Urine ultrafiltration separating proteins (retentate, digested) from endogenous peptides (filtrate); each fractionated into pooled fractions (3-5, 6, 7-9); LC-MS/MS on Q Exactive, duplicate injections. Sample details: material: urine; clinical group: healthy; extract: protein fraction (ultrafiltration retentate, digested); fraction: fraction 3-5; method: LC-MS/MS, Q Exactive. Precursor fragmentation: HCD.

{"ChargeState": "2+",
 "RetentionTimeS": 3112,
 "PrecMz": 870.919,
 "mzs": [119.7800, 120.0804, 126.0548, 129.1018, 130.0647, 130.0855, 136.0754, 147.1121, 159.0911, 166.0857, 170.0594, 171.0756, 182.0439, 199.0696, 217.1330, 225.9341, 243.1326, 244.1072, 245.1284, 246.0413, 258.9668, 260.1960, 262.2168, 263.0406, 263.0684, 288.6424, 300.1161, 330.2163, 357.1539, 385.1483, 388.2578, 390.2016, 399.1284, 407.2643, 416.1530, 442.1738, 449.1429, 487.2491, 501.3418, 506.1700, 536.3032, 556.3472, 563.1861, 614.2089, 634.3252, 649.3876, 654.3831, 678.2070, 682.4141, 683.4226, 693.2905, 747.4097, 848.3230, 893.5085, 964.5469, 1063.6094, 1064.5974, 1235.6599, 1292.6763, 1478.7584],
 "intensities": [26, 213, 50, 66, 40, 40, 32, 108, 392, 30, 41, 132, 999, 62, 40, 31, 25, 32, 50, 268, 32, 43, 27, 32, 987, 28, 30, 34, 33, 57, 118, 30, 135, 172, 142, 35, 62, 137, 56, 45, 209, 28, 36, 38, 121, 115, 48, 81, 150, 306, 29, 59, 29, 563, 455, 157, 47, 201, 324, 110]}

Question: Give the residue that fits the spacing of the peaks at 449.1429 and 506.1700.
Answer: The gap amounts to 57.0271; the matching residue is glycine (G) at residue mass 57.0215.

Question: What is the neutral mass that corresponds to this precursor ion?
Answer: Subtract 1.00728 from the m/z and multiply the result by 2: 1739.823 Da.

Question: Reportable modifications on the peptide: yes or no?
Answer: Yes, specifically oxidation on M2.

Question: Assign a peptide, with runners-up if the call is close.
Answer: DM[+15.9949]WGGDVAPFIEFLK
Confidence: 99%

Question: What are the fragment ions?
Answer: 263.0684 (b2); 893.5085 (y7); 964.5469 (y8); 159.0911 (immonium W); 1292.6763 (y12); 120.0804 (immonium F); 536.3032 (y4); 1235.6599 (y11); 407.2643 (y3); 1063.6094 (y9); 416.1530 (int WGGD); 487.2491 (int PFIE); 649.3876 (y5); 1478.7584 (y13); 147.1121 (y1); 678.2070 (b6); 129.1018 (y1-18); 199.0696 (b2-64); 449.1429 (b3); 385.1483 (b3-64); 245.1284 (int PF); 506.1700 (b4); 260.1960 (y2); 217.1330 (int PF-28); 130.0855 (y1-17); 563.1861 (b5); 244.1072 (int WG); 390.2016 (int FIE); 848.3230 (b8); 243.1326 (int IE)

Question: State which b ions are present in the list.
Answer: b2, b3, b4, b5, b6 and b8.

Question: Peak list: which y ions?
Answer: y1, y2, y3, y4, y5, y7, y8, y9, y11, y12 and y13.

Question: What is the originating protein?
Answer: Protein FAM3C (FAM3C, Q92520), residues 123 to 137.

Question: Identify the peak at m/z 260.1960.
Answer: At m/z 260.1960 the ion is y2, which denotes the last 2 residues (LK), charge 1+.